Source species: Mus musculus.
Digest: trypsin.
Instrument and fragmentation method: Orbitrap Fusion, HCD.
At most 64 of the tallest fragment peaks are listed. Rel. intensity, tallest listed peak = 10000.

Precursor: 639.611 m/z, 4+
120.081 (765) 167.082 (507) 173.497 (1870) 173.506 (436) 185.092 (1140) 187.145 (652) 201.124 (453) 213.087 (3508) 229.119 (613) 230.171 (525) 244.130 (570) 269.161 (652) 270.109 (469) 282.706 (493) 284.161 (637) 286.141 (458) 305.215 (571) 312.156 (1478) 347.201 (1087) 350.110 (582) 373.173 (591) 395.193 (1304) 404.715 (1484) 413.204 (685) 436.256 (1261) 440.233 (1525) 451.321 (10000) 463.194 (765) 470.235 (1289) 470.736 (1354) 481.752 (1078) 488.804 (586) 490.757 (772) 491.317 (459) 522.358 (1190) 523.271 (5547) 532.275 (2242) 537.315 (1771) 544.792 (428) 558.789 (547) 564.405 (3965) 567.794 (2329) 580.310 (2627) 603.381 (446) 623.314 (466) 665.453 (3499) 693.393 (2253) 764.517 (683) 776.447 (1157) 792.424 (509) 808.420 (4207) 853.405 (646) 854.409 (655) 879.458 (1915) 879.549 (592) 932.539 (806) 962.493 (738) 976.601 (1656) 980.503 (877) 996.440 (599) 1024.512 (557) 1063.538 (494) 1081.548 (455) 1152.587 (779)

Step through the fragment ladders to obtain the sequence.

Since the precursor at m/z 639.611 has charge 4+, its neutral mass is 2554.415 Da.

Reading the y ions from the C-terminus, with water plus a proton (19.018) as the start:
y1 451.321: +432.303 = K(+304.21)
y2 564.405: +113.084 = L/I
y3 665.453: +101.048 = T
y4 764.517: +99.064 = V
y5 879.549: +115.032 = D
y6 976.601: +97.052 = P
Remaining mass between the last y ion and MH+: 1578.82 = residues left unassigned

b ladder, starting at 1.007 for a proton, read from the N-terminus:
b1 436.256: +435.249 = M with the terminal +304.21
b3 580.310: +144.054 = a mass that would fit G + S
b4 693.393: +113.083 = L/I
b5 808.420: +115.027 = D
b6 879.458: +71.038 = A
b7 980.503: +101.045 = T
b8 1081.548: +101.045 = T
b9 1152.587: +71.039 = A

Joining the ladders at b 1152.587 and y 976.601: 427.24 = residues left unassigned

That gives (+304.21)-M<gap 144.054>LDATTA<gap 427.24>PDVTLK(+304.21); these steps do not settle the rest. L = Leu or Ile.

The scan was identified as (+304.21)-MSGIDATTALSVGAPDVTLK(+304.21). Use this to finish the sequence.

SG accounts for the 144.054 gap (calc. 144.053).
LSVGA accounts for the 427.24 gap (calc. 427.243).
Calculated mass 2554.417 Da; observed 2554.415 Da.

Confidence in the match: high
Interpreted peaks: 185.092 is int. PD-28, 201.124 is int. LS, 213.087 is int. PD, 229.119 is int. ID, 244.130 is int. SVG, 282.706 is y2^2+, 286.141 is int. GID, 305.215 is cleaved tag, 312.156 is int. PDV, 373.173 is int. SGID, 413.204 is int. PDVT, 436.256 is b1, 451.321 is y1, 488.804 is y6^2+, 564.405 is y2, 580.310 is b3, 665.453 is y3, 693.393 is b4, 764.517 is y4, 808.420 is b5, 879.458 is b6, 879.549 is y5, 962.493 is b7-18, 976.601 is y6, 980.503 is b7, 1063.538 is b8-18, 1081.548 is b8, 1152.587 is b9